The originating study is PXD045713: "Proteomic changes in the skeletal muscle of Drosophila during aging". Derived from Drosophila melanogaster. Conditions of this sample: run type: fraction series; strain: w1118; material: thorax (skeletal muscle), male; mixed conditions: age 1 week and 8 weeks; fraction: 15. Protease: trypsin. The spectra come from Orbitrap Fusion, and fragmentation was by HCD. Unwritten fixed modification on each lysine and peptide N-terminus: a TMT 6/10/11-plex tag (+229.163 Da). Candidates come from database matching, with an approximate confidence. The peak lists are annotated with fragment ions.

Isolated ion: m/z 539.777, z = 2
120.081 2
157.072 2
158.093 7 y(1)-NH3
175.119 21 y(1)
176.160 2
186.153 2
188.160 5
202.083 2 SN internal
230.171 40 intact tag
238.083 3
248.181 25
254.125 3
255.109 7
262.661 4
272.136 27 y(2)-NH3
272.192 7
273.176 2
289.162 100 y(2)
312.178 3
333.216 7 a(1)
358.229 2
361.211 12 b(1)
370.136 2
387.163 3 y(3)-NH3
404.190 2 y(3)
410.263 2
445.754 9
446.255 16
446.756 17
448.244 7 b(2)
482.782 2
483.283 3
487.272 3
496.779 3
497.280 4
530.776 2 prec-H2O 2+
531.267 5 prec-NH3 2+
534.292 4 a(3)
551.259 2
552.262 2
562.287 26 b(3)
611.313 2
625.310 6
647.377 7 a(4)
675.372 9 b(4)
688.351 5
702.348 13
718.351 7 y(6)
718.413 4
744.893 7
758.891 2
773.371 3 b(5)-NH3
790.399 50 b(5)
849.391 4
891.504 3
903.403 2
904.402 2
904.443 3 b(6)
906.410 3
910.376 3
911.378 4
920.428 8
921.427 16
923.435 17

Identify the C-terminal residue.
R, arginine.

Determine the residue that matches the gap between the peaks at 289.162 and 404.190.
The difference is 115.028, which corresponds to aspartate (D), residue mass 115.027.

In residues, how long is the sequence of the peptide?
Its length is 7 residues.

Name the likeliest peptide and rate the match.
- MSNLDNR | 99%